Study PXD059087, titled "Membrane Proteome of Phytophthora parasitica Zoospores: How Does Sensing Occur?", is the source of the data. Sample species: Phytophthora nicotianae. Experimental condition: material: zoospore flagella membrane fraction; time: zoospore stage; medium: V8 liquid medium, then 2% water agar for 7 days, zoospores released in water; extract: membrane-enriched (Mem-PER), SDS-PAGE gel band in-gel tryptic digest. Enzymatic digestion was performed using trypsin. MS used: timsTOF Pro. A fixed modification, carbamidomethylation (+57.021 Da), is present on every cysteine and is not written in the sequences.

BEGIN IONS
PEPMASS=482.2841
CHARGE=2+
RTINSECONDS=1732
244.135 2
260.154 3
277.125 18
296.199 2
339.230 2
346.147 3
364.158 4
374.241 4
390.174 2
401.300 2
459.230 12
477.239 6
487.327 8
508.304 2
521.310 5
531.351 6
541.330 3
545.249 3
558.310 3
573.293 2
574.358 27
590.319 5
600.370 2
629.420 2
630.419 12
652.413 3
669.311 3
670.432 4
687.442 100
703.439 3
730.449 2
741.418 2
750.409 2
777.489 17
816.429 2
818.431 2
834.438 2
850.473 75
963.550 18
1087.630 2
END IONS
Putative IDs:
  LM(+31.99)LSLLNK | very likely, 90%
Elemental formula: C42H78N10O13S; Bond coverage: 5 of 7; Precursor neutral mass: 962.554 Da
Fragment annotation: {"b(2)": 277.125, "internal-M(+31.99)LS-H2O": 346.147, "internal-M(+31.99)LS": 364.158, "y(3)": 374.241, "b(4)-H2O": 459.230, "b(4)": 477.239, "y(4)": 487.327, "y(5)": 574.358, "b(5)": 590.319, "y(6)": 687.442, "y(7)": 850.473}